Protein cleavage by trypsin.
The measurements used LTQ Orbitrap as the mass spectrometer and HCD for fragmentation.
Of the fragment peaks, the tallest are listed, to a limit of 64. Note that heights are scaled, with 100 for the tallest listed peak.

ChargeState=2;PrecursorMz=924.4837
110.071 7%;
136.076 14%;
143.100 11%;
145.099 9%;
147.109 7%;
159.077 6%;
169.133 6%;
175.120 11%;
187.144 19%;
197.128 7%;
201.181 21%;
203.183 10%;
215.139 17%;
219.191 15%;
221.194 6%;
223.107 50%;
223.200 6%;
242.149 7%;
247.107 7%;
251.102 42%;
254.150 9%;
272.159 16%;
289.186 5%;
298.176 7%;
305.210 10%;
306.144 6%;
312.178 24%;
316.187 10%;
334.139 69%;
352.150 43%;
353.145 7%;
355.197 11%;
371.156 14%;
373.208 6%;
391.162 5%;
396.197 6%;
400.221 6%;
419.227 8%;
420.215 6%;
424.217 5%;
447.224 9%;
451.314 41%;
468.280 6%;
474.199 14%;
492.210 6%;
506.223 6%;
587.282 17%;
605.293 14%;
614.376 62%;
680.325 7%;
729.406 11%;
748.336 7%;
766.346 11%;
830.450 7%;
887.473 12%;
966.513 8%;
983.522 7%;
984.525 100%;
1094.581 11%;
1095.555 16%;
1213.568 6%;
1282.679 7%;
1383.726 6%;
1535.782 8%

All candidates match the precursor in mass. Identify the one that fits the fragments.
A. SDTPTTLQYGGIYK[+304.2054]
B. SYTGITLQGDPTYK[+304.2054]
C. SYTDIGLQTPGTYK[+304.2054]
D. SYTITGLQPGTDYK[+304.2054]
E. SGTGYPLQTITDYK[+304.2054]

The answer is D. For the b and y ions, the match counts are 2 for A, 5 for B, 4 for C, 10 for D and 4 for E.

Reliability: very strong
Marked peaks: Y immonium 136.08 | internal TG 159.08 | internal TI-28 187.14 | internal TI-18 197.13 | internal TI 215.14 | a2 223.11 | internal LQ 242.15 | b2 251.10 | internal ITG-18 254.15 | internal ITG 272.16 | internal TIT-18 298.18 | whole tag 305.21 | internal TIT 316.19 | b3-18 334.14 | b3 352.15 | internal PGTD 371.16 | internal TITG 373.21 | b4-18 447.22 | y1 451.31 | b6-18 605.29 | y2 614.38 | y3 729.41 | y4 830.45 | y5 887.47 | y6-18 966.51 | y6 984.53 | y7-18 1094.58 | y7-17 1095.56 | y9 1282.68 | y10 1383.73